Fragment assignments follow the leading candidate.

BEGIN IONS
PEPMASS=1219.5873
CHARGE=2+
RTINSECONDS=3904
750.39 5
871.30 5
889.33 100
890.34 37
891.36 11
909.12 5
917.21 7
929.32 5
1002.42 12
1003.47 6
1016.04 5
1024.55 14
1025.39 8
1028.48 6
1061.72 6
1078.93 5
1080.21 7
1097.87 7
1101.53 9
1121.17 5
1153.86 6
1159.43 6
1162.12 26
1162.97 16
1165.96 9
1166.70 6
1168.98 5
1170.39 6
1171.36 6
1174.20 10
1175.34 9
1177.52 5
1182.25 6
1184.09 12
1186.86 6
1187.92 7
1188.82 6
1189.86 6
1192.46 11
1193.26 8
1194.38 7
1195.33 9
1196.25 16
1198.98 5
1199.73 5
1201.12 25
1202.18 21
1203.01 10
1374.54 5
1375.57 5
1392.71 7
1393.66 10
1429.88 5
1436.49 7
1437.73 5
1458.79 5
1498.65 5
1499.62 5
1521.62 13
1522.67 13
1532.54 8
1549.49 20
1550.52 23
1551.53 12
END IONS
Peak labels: 889.33 (y9), 890.34 (y9 iso1), 1162.12 (y22^2), 1550.52 (b14 iso1), 1549.49 (b14), 1024.55 (y20^2), 1521.62 (y15), 1522.67 (y15 iso1), 1002.42 (y10), 1101.53 (y11), 1532.54 (b14-NH3), 917.21 (b8), 1436.49 (b13), 1097.87 (y21^2), 1003.47 (y10 iso1), 871.30 (y9-H2O), 1374.54 (y14), 1375.57 (y14 iso1)
Assignment: DKFPEANDFGSEVIPGATSIGMR
Chance of being right: 90%
Chemical formula: C106H164N28O36S | Theoretical neutral mass: 2437.1584 Da | Error: +0.7 ppm | Intensity explained: 47% | Bond coverage: 8 of 22 | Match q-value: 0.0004 | Precursor neutral mass: 2437.160 Da | Residues whose order the peaks leave open: P4-D8, G10-E12, P15-R23

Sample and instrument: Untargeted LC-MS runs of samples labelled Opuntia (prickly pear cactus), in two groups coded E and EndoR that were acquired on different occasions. The peptides result from digestion with trypsin. The technique used to fragment the peptides was CID. Fragment tolerance: 0.5 m/z.